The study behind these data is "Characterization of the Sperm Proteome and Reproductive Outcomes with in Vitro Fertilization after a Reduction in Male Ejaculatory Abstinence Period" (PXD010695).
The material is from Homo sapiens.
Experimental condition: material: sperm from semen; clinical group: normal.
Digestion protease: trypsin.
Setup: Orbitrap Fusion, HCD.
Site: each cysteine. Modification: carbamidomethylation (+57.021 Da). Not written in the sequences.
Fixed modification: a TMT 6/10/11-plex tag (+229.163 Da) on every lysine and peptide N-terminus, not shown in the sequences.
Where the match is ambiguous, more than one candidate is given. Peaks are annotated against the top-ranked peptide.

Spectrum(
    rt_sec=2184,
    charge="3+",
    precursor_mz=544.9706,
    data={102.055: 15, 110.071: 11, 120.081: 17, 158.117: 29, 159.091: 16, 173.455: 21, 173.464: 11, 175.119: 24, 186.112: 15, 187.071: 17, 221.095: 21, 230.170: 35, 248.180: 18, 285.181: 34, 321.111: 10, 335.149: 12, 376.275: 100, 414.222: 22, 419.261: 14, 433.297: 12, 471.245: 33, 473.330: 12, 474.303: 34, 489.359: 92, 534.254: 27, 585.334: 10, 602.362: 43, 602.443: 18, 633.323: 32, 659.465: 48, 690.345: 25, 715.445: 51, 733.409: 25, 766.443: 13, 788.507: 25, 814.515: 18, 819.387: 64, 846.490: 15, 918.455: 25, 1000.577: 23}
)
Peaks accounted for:
102.055: Imm-E
175.119: y1
230.170: whole tag
474.303: y4
534.254: b3
585.334: y5-17
602.362: y5
633.323: b4
690.345: b5
715.445: y6
814.515: y7
819.387: b6
918.455: b7
1000.577: y9
Interpretation: GCSVGEVLQSVLR - 0.99
Modifications: only the fixed ones
Chemical formula: C66[13C]4H122N19[15N]O22S
Share of listed intensity explained: 39%
Bond coverage: 8 of 12
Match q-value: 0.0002
Source protein: A-kinase anchor protein 3 (AKAP3, O75969)
Position in protein: 814-826
Residues whose order the peaks leave open: G1-S3, S10-L12